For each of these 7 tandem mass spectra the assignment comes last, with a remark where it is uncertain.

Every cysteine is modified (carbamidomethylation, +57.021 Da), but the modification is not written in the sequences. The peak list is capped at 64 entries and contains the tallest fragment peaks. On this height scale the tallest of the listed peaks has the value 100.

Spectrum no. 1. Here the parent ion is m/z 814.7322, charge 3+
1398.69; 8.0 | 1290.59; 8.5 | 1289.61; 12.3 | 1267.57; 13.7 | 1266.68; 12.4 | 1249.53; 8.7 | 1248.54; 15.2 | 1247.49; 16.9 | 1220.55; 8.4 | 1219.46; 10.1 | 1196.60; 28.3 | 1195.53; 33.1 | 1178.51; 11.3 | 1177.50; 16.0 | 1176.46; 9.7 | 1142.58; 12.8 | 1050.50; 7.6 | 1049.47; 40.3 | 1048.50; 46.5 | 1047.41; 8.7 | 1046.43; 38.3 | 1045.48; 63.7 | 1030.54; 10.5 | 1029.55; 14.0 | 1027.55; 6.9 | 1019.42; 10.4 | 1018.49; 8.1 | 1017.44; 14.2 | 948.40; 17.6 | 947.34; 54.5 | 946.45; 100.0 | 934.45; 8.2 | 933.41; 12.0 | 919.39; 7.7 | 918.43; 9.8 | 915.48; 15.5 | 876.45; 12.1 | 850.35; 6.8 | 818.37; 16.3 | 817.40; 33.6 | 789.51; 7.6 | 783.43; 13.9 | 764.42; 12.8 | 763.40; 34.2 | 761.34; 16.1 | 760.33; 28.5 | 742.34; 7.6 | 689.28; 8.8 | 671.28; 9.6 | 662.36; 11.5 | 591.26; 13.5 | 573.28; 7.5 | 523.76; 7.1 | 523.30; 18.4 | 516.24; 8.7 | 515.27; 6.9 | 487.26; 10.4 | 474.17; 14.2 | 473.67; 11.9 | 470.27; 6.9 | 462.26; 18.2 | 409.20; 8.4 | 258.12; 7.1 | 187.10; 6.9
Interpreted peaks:
m/z 946.45: b10
m/z 1045.48: b11
m/z 947.34: b10 iso1
m/z 1048.50: y10
m/z 1046.43: b11 iso1
m/z 763.40: y7
m/z 817.40: b9
m/z 1195.53: y11
m/z 760.33: b8
m/z 1196.60: y11 iso1
m/z 523.30: b11++
m/z 462.26: y4
m/z 1247.49: b13
m/z 818.37: b9 iso1
m/z 761.34: b8 iso1
m/z 1177.50: y11-H2O
m/z 915.48: y9-H2O
m/z 1248.54: b13 iso1
m/z 1017.44: a11
m/z 474.17: b10++
m/z 591.26: y5
m/z 764.42: y7 iso1
m/z 1266.68: y12
m/z 876.45: y8
m/z 933.41: y9
m/z 662.36: y6
m/z 1178.51: y11-H2O iso1
m/z 487.26: a5
m/z 918.43: a10
m/z 1176.46: b12
m/z 671.28: b7-H2O
m/z 689.28: b7
m/z 409.20: b9++
m/z 934.45: y9 iso1
m/z 742.34: b8-H2O
m/z 573.28: y5-H2O
m/z 258.12: b5++
m/z 1027.55: b11-H2O
m/z 515.27: b5
Likeliest peptide: RGETASSAGEVMAFN[+0.9840]GITAETLTK
Match confidence: fairly confident
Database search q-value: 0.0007
Order not shown by the fragments: R1-A5, T21-K24

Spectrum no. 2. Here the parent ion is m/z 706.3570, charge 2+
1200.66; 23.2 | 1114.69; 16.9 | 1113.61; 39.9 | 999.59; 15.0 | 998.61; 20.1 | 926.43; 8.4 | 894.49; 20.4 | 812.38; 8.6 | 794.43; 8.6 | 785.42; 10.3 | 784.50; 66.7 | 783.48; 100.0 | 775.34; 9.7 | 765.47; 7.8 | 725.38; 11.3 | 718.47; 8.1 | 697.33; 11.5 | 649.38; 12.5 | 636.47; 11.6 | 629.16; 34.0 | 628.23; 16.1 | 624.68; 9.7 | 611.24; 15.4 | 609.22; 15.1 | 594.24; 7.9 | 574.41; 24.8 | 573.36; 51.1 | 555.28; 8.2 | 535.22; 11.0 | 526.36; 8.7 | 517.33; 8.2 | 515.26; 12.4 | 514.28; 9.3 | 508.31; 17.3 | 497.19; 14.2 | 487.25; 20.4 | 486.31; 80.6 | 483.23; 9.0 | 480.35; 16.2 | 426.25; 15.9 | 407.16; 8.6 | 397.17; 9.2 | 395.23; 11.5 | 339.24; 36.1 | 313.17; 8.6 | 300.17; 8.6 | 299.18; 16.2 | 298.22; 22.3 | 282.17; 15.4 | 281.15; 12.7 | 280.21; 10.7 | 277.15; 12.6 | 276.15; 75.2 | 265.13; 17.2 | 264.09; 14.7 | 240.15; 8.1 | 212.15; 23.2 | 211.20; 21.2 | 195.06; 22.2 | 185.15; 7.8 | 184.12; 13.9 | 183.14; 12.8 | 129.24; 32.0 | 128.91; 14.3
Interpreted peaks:
m/z 783.48: y7
m/z 486.31: y4
m/z 276.15: y2
m/z 573.36: y5
m/z 1113.61: y10
m/z 629.16: b6
m/z 574.41: y5 iso1
m/z 1200.66: y11
m/z 212.15: b2
m/z 195.06: b2-NH3
m/z 894.49: y8-NH3
m/z 487.25: y4 iso1
m/z 998.61: y9
m/z 1114.69: y10 iso1
m/z 299.18: b3
m/z 282.17: b3-NH3
m/z 611.24: b6-H2O
m/z 999.59: y9 iso1
m/z 184.12: a2
m/z 281.15: b3-H2O
m/z 649.38: y12++
m/z 697.33: parent-H2O++
m/z 397.17: b4-NH3
m/z 483.23: b5-H2O
m/z 926.43: b9
m/z 765.47: y7-H2O
Likeliest peptide: NPSN[+0.9840]SQPISPIKE
Match confidence: fairly confident
Alternatives: NPSNSQ[+0.9840]PISPIKE (doubtful)
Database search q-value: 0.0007
Order not shown by the fragments: S5-Q6, P7-I8, P10-I11, K12-E13

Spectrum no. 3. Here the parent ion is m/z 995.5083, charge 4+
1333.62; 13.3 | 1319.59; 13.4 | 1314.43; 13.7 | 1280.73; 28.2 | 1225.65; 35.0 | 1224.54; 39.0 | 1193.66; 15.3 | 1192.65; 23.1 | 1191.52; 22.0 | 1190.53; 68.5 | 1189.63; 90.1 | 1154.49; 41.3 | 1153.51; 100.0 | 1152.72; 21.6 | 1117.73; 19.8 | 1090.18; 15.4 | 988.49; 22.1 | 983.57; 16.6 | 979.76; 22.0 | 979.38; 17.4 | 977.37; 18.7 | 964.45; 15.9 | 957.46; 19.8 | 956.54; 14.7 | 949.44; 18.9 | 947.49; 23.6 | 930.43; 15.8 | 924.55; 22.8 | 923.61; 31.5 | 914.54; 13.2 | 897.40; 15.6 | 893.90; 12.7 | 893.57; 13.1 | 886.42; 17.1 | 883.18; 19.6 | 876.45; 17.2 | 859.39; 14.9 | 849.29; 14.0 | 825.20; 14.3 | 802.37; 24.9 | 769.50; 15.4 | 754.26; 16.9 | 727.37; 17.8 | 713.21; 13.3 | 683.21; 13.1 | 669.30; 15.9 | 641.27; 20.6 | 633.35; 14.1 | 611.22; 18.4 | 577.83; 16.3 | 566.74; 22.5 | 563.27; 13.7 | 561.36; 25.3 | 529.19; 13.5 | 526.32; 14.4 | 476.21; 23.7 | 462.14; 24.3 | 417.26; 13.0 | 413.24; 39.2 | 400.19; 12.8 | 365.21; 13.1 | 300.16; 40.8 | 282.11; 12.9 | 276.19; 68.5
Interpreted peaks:
m/z 1153.51: y11
m/z 276.19: y2
m/z 1154.49: y11 iso1
m/z 300.16: b3
m/z 413.24: b4
m/z 1224.54: y12
m/z 1225.65: y12 iso1
m/z 923.61: b8
m/z 561.36: y5
m/z 1192.65: b11
m/z 924.55: b8 iso1
m/z 1117.73: y21++
m/z 957.46: y9
m/z 769.50: y7
m/z 1193.66: b11 iso1
m/z 526.32: b5
m/z 1314.43: b24++
m/z 282.11: b3-H2O
m/z 893.90: y17++
Likeliest peptide: VAEIIIQRPGDSPIQQCVSTSPSYQAPVSTHAGIN[+0.9840]TR
Match confidence: fairly confident
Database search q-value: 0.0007
Order not shown by the fragments: V1-E3, I6-R8, P9-D11, S12-Q16, C17-T20, S21-Y24, P27-V28, S29-T30, H31-A32, G33-N35, T36-R37

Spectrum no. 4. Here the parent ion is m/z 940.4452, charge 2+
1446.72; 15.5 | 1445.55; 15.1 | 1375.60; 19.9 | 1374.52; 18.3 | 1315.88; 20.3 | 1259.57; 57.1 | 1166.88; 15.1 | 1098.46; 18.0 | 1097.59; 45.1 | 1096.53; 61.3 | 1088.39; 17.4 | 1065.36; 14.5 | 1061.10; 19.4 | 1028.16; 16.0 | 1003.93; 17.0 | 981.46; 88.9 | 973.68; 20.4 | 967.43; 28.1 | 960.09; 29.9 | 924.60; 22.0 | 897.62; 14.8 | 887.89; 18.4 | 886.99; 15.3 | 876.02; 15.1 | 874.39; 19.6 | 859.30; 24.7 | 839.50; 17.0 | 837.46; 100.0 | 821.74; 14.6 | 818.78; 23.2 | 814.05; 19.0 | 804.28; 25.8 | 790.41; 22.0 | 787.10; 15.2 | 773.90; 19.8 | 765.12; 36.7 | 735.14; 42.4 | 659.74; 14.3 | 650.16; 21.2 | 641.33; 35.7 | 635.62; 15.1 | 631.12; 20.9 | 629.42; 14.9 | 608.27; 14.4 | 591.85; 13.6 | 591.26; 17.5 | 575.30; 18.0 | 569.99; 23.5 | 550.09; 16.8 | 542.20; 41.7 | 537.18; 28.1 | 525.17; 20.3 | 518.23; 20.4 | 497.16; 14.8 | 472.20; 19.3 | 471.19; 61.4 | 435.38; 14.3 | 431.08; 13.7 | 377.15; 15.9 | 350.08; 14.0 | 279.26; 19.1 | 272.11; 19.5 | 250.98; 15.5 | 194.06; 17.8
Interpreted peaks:
m/z 837.46: y9
m/z 981.46: y11
m/z 471.19: y5
m/z 1096.53: y12
m/z 1259.57: y13
m/z 1097.59: y12 iso1
m/z 542.20: y6
m/z 641.33: y7
m/z 924.60: y10
m/z 272.11: b3
m/z 472.20: y5 iso1
m/z 1374.52: y14
m/z 1446.72: y15 iso1
m/z 1445.55: y15
Likeliest peptide: GVDYADYN[+0.9840]GSPVVAPAAGR
Match confidence: confident
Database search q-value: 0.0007
Order not shown by the fragments: G1-D3, P11-V12, P15-R19

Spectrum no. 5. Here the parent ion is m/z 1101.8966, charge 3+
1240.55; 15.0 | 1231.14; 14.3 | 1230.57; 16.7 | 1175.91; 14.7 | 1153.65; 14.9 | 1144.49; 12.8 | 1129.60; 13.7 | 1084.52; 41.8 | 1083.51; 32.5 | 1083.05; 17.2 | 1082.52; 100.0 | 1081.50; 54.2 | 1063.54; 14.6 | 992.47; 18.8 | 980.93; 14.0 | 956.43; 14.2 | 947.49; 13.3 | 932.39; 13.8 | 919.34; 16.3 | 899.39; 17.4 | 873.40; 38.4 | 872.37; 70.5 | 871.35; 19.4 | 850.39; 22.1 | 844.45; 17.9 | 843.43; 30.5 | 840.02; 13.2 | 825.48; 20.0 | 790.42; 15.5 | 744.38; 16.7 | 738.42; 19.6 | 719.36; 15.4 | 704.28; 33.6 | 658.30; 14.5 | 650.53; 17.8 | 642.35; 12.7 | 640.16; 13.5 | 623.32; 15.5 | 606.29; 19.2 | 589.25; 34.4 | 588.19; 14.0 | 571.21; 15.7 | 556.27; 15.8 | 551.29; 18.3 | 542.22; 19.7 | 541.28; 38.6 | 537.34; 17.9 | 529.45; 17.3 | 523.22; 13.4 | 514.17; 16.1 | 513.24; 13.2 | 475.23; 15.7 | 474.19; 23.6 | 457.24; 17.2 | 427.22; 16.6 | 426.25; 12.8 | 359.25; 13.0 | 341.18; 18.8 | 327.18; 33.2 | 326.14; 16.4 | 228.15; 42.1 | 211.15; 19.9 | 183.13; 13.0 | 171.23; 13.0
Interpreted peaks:
m/z 1082.52: y10
m/z 872.37: y8
m/z 228.15: b2
m/z 873.40: y8 iso1
m/z 589.25: y5
m/z 704.28: y6
m/z 474.19: y4
m/z 341.18: b3
m/z 551.29: b5
m/z 650.53: b6
m/z 457.24: y4-NH3
m/z 571.21: y5-H2O
m/z 719.36: b7-H2O
m/z 359.25: y3
Likeliest peptide: LNIPIVSLLDTNCDPTQVDIPIPAN[+0.9840]DDAIR
Match confidence: leaning
Alternatives: LNIPIVSLLDTN[+0.9840]CDPTQVDIPIPANDDAIR (doubtful)

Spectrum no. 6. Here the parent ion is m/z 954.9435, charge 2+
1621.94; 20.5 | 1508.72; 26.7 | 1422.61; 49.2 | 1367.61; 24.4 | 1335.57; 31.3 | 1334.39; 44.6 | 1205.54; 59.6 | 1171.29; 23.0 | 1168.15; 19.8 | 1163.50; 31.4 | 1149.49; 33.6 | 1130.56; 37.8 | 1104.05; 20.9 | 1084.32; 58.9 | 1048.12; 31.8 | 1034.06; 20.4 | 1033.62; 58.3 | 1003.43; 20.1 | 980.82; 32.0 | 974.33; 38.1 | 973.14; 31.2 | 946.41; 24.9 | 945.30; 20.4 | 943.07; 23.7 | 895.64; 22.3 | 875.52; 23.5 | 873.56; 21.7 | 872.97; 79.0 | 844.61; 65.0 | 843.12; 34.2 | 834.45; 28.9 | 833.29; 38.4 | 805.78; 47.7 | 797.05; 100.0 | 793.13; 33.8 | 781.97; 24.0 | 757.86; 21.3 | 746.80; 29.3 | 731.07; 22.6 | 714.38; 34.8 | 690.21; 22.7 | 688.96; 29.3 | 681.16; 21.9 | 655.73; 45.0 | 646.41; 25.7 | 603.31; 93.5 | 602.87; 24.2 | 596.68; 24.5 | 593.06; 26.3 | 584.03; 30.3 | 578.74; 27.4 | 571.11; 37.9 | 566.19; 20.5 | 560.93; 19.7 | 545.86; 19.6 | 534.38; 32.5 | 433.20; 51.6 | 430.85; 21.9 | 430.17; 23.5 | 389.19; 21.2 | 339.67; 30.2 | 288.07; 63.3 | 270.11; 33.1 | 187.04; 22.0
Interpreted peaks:
m/z 603.31: y6
m/z 288.07: b3
m/z 1205.54: y12
m/z 1033.62: y10
m/z 433.20: y4
m/z 1334.39: y13
m/z 833.29: y8
m/z 270.11: b3-H2O
m/z 1335.57: y13 iso1
m/z 1508.72: y15
m/z 945.30: b10-H2O
Likeliest peptide: TGEISSEGN[+0.9840]SITEGIGNSR
Match confidence: fairly confident
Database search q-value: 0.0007
Order not shown by the fragments: T1-E3, G8-N9, S10-I11, T12-E13, G14-I15, G16-R19

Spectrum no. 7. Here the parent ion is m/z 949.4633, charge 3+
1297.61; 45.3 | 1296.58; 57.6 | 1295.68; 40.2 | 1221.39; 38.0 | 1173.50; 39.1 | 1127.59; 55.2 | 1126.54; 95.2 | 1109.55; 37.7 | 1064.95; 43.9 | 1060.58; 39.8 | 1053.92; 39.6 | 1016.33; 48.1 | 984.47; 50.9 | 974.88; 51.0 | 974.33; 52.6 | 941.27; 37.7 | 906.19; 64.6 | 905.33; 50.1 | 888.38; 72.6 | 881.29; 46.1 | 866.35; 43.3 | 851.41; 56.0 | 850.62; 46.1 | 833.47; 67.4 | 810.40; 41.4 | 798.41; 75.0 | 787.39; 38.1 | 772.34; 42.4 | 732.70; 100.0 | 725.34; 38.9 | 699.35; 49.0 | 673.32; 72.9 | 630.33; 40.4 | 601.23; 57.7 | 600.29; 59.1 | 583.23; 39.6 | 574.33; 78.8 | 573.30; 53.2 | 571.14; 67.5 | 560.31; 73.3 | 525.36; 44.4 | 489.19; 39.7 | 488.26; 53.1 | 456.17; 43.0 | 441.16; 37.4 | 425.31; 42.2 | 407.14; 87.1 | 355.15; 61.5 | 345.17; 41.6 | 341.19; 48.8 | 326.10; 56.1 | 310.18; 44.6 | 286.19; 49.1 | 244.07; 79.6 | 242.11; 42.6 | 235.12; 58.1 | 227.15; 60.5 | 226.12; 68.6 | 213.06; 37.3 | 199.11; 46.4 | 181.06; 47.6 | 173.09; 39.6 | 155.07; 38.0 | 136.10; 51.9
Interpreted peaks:
m/z 1126.54: y10
m/z 407.14: b3
m/z 244.07: b2
m/z 560.31: y5
m/z 673.32: y6
m/z 1127.59: y10 iso1
m/z 136.10: immonium Y
m/z 525.36: b9++
m/z 772.34: y7
Likeliest peptide: QDYPLVVPHYSDSMSPQEVIDQIGK with an M+1 precursor
Match confidence: fairly confident
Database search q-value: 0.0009
Order not shown by the fragments: Q1-D2, P4-H9, Y10-S15, P16-E18, D21-K25

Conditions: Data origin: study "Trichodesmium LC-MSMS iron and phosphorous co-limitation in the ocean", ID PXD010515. In terms of species, the sample is from Trichodesmium erythraeum IMS101. The proteins underwent trypsin digestion. The measurements were made on Orbitrap Fusion. The fragment scans are low resolution (about ±0.5 m/z).